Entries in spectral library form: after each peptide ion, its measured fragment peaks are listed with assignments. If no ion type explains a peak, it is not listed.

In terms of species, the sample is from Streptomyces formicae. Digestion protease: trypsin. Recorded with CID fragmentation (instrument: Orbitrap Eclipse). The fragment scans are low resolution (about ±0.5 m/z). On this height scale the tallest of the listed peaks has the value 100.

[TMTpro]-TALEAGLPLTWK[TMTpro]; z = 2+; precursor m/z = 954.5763
406.23=16.0 <b1>;
451.31=41.3 <y1>;
477.23=15.2 <b2>;
590.40=27.1 <b3>;
637.39=48.4 <y2>;
719.46=55.3 <b4>;
738.40=62.4 <y3>;
790.46=47.8 <b5>;
847.48=100.0 <b6>;
848.41=14.0 <b6 M+1>;
930.60=33.0 <y5-H2O>;
948.48=8.9 <y5>;
960.51=56.6 <b7>;
961.49=12.4 <b7 M+1>;
1061.57=15.8 <y6>;
1118.64=39.4 <y7>;
1119.58=9.1 <y7 M+1>;
1170.70=22.4 <b9>;
1189.68=45.7 <y8>;
1190.61=9.2 <y8 M+1>;
1253.74=7.5 <b10-H2O>;
1271.74=16.1 <b10>;
1272.62=7.4 <b10 M+1>;
1318.75=27.2 <y9>;
1431.79=12.1 <y10>;
1439.80=9.3 <b11-H2O>;
1502.79=19.4 <y11>
Match probability: 99%

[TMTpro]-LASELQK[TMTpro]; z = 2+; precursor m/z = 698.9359
418.29=71.2 <b1>;
451.32=100.0 <y1>;
489.26=50.8 <b2>;
576.49=20.1 <b3>;
579.34=35.6 <y2>;
689.87=57.8 <parent-H2O++>;
692.49=39.3 <y3>;
705.34=25.9 <b4>;
818.54=45.3 <b5>;
821.47=20.7 <y4>;
908.56=67.3 <y5>;
946.47=61.9 <b6>;
979.53=91.5 <y6>;
980.46=20.2 <y6 M+1>
Match probability: 99%

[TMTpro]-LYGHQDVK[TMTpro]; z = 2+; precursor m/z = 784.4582
390.27=8.1 <a1>;
418.25=33.4 <b1>;
451.32=41.8 <y1>;
550.41=83.8 <y2>;
581.30=28.8 <b2>;
638.40=16.2 <b3>;
665.43=22.3 <y3>;
747.45=8.9 <a4>;
793.48=19.2 <y4>;
903.48=16.2 <b5>;
930.51=16.5 <y5>;
987.56=32.9 <y6>;
1018.52=100.0 <b6>;
1019.45=15.1 <b6 M+1>;
1117.60=43.7 <b7>;
1118.58=10.5 <b7 M+1>;
1150.63=62.5 <y7>;
1151.63=7.4 <y7 M+1>
Match probability: 99%